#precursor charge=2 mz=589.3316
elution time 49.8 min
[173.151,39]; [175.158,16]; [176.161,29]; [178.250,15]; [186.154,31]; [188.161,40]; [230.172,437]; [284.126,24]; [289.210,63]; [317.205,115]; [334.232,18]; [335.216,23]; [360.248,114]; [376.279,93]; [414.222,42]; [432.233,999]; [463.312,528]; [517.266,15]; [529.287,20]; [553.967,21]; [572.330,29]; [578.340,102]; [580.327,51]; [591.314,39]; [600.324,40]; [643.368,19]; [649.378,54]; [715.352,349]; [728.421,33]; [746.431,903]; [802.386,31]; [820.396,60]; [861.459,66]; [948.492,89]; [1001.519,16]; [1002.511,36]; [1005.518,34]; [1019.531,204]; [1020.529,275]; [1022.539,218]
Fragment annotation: 376.279 = y1; 463.312 = y2; 578.340 = y3; 649.378 = y4; 746.431 = y5; 861.459 = y6; 317.205 = b1; 432.233 = b2; 529.287 = b3; 600.324 = b4; 715.352 = b5; 802.386 = b6; 728.421 = y5-H2O; 414.222 = b2-H2O; 289.210 = a1; 572.330 = a4; 580.327 = p-H2O++; 284.126 = int DPA; 230.172 = tag ion
Leading candidate: (tmt)-SDPADSK(tmt)
Est. probability: 0.99
Next best: none
Mods: a TMT 6/10/11-plex tag on the N-terminus and a TMT 6/10/11-plex tag on K7
Formula: C44[13C]8H86N10[15N]2O18
Calculated mass: 1176.6392 Da
Bonds covered: 6 of 6
Organism: Desulfitobacterium hafniense

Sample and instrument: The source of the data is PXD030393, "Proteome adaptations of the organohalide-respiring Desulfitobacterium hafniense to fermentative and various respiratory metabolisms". The sample was sourced from Desulfitobacterium hafniense DCB-2. Sample conditions: strain: DCB-2; material: cells; extract: OFF-Gel peptide fraction; fraction: 01. The enzyme used for digestion was trypsin. Setup: Orbitrap Fusion Lumos, HCD.